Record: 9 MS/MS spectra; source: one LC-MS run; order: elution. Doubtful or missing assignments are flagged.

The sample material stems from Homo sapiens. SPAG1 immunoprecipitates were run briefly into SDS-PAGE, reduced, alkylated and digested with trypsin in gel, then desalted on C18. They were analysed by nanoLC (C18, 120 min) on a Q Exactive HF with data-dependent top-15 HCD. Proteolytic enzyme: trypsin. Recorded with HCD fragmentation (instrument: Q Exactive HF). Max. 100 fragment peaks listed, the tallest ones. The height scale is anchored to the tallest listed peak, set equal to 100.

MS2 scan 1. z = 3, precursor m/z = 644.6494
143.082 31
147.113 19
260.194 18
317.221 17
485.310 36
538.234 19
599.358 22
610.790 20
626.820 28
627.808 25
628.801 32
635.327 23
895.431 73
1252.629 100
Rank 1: AAGGGATGHPGGGQGAENPAGLK
Estimated confidence: 0.90
Elemental formula: C79H126N28O29
Source protein: Sperm-associated antigen 1 (SPAG1, Q07617)
Taxon: Homo sapiens
Neutral mass: 1930.926 Da
Annotated peaks: 143.082 -> b2, 147.113 -> y1, 260.194 -> y2, 317.221 -> y3, 485.310 -> y5, 599.358 -> y6, 626.820 -> y14(2+), 895.431 -> y21(2+), 1252.629 -> y14

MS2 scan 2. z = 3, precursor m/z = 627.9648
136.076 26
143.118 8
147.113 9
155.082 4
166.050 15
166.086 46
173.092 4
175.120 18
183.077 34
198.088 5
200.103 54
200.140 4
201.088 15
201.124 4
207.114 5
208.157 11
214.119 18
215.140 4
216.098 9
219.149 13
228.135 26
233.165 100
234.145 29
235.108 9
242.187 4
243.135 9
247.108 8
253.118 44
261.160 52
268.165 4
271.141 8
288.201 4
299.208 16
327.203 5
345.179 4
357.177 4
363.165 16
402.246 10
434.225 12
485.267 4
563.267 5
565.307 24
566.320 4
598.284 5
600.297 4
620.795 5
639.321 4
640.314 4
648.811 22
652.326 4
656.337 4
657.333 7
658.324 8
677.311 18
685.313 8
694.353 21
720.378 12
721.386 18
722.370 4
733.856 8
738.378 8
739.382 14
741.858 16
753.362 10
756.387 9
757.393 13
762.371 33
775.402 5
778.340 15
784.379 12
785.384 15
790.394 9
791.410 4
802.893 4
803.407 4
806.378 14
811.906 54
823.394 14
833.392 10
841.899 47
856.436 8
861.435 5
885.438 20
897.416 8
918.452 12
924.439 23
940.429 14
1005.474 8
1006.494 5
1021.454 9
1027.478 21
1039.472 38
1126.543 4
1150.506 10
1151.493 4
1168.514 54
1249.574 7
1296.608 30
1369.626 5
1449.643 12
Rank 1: AQAELENVSGALNEAESK with a sodium ion in place of a proton (+21.982 Da); the site is not settled
Estimated confidence: 0.90
Source protein: Myosin-14 (MYH14, Q7Z406)
Taxon: Homo sapiens
Neutral mass: 1880.873 Da
Annotated peaks: 147.113 -> y1, 173.092 -> y3-H2O(2+), 183.077 -> b2-NH3, 198.088 -> int SGA-H2O, 200.103 -> b2, 216.098 -> int SGA, 234.145 -> y2, 271.141 -> b3, 345.179 -> y3-H2O, 357.177 -> int LNE, 434.225 -> y4, 563.267 -> y5, 677.311 -> y6, 685.313 -> y13(2+), 741.858 -> y14(2+), 778.340 -> b7, 790.394 -> y7, 806.378 -> y15(2+), 833.392 -> y16-NH3(2+), 841.899 -> y16(2+), 861.435 -> y8, 897.416 -> y17-NH3(2+), 918.452 -> y9, 1005.474 -> y10, 1021.454 -> b10, 1369.626 -> y13

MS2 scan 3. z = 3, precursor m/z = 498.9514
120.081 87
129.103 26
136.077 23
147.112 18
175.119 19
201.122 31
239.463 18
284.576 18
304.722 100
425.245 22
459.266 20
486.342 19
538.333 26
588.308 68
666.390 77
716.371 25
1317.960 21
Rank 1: [Delta:H(2)C(2)]-RLELQLQEVQGR
Estimated confidence: 0.85
Source protein: Myosin-14 (MYH14, Q7Z406)
Taxon: Homo sapiens
Neutral mass: 1493.832 Da
Annotated peaks: 175.119 -> y1, 425.245 -> b3, 459.266 -> y4, 538.333 -> b4, 588.308 -> y5, 666.390 -> b5, 716.371 -> y6

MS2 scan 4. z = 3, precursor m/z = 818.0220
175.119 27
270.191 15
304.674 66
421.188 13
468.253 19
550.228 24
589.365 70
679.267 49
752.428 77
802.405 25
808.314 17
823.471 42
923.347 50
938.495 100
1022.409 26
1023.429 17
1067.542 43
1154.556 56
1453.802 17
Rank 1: IRC[Trioxidation]EEEDVEM[Oxidation]SEDAYTVLTR
Estimated confidence: 0.85
Elemental formula: C98H158N26O43S2
Source protein: RuvB-like 2 (RUVBL2, Q9Y230)
Taxon: Homo sapiens
Neutral mass: 2451.044 Da
Annotated peaks: 175.119 -> y1, 270.191 -> b2, 421.188 -> b3, 550.228 -> b4, 589.365 -> y5, 679.267 -> b5, 752.428 -> y6, 808.314 -> b6, 823.471 -> y7, 923.347 -> b7, 938.495 -> y8, 1022.409 -> b8, 1067.542 -> y9, 1154.556 -> y10

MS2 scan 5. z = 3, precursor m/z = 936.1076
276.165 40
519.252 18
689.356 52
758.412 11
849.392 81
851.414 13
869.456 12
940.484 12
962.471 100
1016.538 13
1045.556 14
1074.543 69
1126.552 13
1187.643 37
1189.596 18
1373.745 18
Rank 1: LGTM[Oxidation]VHTLAWNDTC[Carbamidomethyl]NILC[Carbamidomethyl]GLQDTR selected as M+1
Estimated confidence: 0.75
Also possible: LGTM[Oxidation]VHTLAWN[Deamidated]DTC[Carbamidomethyl]NILC[Carbamidomethyl]GLQDTR (confidence 0.10)
Source protein: Intraflagellar transport protein 80 homolog (IFT80, Q9P2H3)
Taxon: Homo sapiens
Neutral mass: 2805.301 Da (M+1 peak)
Annotated peaks under the best match: 276.165 -> y2, 519.252 -> y4, 689.356 -> y6, 849.392 -> y7, 869.456 -> b8, 940.484 -> b9, 962.471 -> y8, 1189.596 -> y10

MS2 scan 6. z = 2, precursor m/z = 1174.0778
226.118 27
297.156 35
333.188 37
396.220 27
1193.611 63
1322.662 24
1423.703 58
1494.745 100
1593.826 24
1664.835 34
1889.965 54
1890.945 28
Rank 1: EEPTPQAVATEGVFVTELDGTR selected as M+1
Estimated confidence: 0.90
Elemental formula: C101H160N26O38
Source protein: Dynein axonemal assembly factor 1 (DNAAF1, Q8NEP3)
Taxon: Homo sapiens
Neutral mass: 2346.141 Da (M+1 peak)
Annotated peaks: 226.118 -> int PQ, 297.156 -> int PQA, 333.188 -> y3, 1193.611 -> y11, 1322.662 -> y12, 1423.703 -> y13, 1494.745 -> y14, 1593.826 -> y15, 1664.835 -> y16, 1889.965 -> y18

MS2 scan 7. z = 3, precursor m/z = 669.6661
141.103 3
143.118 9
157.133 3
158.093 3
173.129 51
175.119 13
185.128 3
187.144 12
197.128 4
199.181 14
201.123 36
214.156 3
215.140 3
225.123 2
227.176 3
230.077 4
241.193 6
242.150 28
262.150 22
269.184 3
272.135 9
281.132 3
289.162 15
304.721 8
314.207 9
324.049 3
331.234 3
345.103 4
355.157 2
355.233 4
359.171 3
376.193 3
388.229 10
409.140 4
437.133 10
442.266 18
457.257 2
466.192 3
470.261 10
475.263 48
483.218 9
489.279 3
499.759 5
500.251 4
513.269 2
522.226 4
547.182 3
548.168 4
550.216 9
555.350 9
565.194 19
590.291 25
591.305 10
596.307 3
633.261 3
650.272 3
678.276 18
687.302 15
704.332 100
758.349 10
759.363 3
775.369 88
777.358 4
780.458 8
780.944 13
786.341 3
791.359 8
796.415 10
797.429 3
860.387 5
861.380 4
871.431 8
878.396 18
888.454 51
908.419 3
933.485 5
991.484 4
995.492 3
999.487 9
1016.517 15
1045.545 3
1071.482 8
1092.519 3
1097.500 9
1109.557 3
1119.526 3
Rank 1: TVLQIDC[Trioxidation]GLQLANDSVNR
Estimated confidence: 0.85
Elemental formula: C81H139N25O32S
Source protein: Sperm-associated antigen 1 (SPAG1, Q07617)
Taxon: Homo sapiens
Neutral mass: 2005.976 Da
Annotated peaks: 157.133 -> int LA-CO, 158.093 -> y1-NH3, 173.129 -> a2, 175.119 -> y1, 185.128 -> int LA, 201.123 -> b2, 214.156 -> int LQ-CO, 230.077 -> int ND, 242.150 -> int LQ, 272.135 -> y2-NH3, 289.162 -> y2, 314.207 -> b3, 324.049 -> int DC[Trioxidation]G, 355.233 -> int LQI, 388.229 -> y3, 437.133 -> int IDC[Trioxidation]G, 442.266 -> b4, 470.261 -> int LQID, 475.263 -> y4, 499.759 -> y9-H2O(2+), 500.251 -> y9-NH3(2+), 555.350 -> b5, 590.291 -> y5, 687.302 -> y6-NH3, 704.332 -> y6, 758.349 -> y7-NH3, 775.369 -> y7, 860.387 -> b8-H2O, 871.431 -> y8-NH3, 878.396 -> b8, 888.454 -> y8, 991.484 -> b9, 999.487 -> y9-NH3, 1016.517 -> y9, 1119.526 -> b10

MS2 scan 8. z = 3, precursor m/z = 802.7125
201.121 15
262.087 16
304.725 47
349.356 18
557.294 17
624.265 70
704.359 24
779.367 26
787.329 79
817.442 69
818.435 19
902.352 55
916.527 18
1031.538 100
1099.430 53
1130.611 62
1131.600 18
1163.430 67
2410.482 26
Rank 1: LKAEDFIVDVINM[Oxidation]DYGM[Dioxidation]QEK
Estimated confidence: 0.85
Elemental formula: C104H164N24O37S2
Source protein: Deoxynucleoside triphosphate triphosphohydrolase SAMHD1 (SAMHD1, Q9Y3Z3)
Taxon: Homo sapiens
Neutral mass: 2405.116 Da
Annotated peaks: 262.087 -> int NM[Oxidation], 557.294 -> b5, 624.265 -> y5, 704.359 -> b6, 787.329 -> y6, 817.442 -> b7, 902.352 -> y7, 1031.538 -> b9, 1099.430 -> y9-CH4SO, 1130.611 -> b10, 1163.430 -> y9

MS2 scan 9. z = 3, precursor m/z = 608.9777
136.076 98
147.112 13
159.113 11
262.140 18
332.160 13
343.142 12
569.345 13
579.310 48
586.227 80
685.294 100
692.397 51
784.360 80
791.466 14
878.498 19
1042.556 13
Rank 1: [Acetyl]-HYAGDVVYSVIGFIDK
Estimated confidence: 0.85
Elemental formula: C86H125N19O25
Source protein: Unconventional myosin-Id (MYO1D, O94832)
Taxon: Homo sapiens
Neutral mass: 1823.911 Da
Annotated peaks: 136.076 -> Y immonium, 147.112 -> y1, 262.140 -> y2, 343.142 -> b2, 579.310 -> y5, 586.227 -> b5, 685.294 -> b6, 692.397 -> y6, 784.360 -> b7, 791.466 -> y7, 878.498 -> y8